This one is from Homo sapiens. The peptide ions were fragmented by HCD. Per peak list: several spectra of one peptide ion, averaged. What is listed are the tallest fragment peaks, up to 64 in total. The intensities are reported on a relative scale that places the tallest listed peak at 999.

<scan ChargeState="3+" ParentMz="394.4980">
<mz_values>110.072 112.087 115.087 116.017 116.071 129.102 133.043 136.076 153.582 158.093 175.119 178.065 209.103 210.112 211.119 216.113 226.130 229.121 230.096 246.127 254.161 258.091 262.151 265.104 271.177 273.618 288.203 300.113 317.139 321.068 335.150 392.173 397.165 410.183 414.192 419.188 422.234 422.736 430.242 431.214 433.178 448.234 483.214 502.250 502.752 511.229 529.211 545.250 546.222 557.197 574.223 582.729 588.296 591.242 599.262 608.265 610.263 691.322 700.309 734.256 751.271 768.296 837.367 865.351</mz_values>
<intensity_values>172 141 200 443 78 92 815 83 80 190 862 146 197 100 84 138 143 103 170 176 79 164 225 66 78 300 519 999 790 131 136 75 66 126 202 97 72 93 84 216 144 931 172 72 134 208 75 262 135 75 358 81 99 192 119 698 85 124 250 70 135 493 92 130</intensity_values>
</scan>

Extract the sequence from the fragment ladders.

The precursor is at m/z 394.4980, its charge is 3+, and its neutral mass is 1180.472 Da.

y ladder from the C-terminus, baseline water + proton = 19.018:
y1 175.119: +156.101 = R
y2 288.203: +113.084 = L/I
y ion 448.234: +160.031 = a gap that may be C + G (this step gives no order)
y ion 608.265: +160.031 = a gap that may be C + G (this step gives no order)
y ion 768.296: +160.031 = a gap that may be C + G (this step gives no order)
y ion 865.351: +97.055 = P
Interval from the last y ion to the full peptide (MH+): 316.13 = unidentified residues

b series, N-terminal residue first, counted from a proton (1.007):
b ion 317.139: +316.132 = unidentified residues
b ion 414.192: +97.053 = P
b ion 574.223: +160.031 = a gap that may be C + G (this step gives no order)
b ion 734.256: +160.033 = a gap that may be C + G (this step gives no order)
Last b ion to whole peptide (MH+, less water): 429.21 = unidentified residues

From these steps alone: <316.132>P<160.031><160.033><160.031>LR. I and L are not distinguished.

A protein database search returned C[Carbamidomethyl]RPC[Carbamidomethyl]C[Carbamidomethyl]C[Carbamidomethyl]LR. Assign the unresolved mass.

316.132 = C[Carbamidomethyl]R (calculated 316.132)
160.031 = C[Carbamidomethyl] (calculated 160.031)
160.033 = C[Carbamidomethyl] (calculated 160.031)
160.031 = C[Carbamidomethyl] (calculated 160.031)
Calculated mass 1180.472 Da; observed 1180.472 Da.

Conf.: 99%
Interpreted peaks: y1+ 175.119, y2+ 288.203, y3+ 448.234, y4+ 608.265, y5+ 768.296, y6+ 865.351, y6++ 433.178, y7++ 511.229, b2+ 317.139, b3+ 414.192, b4+ 574.223, b5+ 734.256, y1-NH3+ 158.093, y2-NH3+ 271.177, y4-NH3+ 591.242, y5-NH3+ 751.271, b2-NH3+ 300.113, b3-NH3+ 397.165, b4-NH3+ 557.197, a1+ 133.043, a4+ 546.222, internal PC[Carbamidomethyl]-CO 230.096, internal RP 254.161, internal PC[Carbamidomethyl] 258.091, internal C[Carbamidomethyl]C[Carbamidomethyl] 321.068, imm. R-NH3 112.087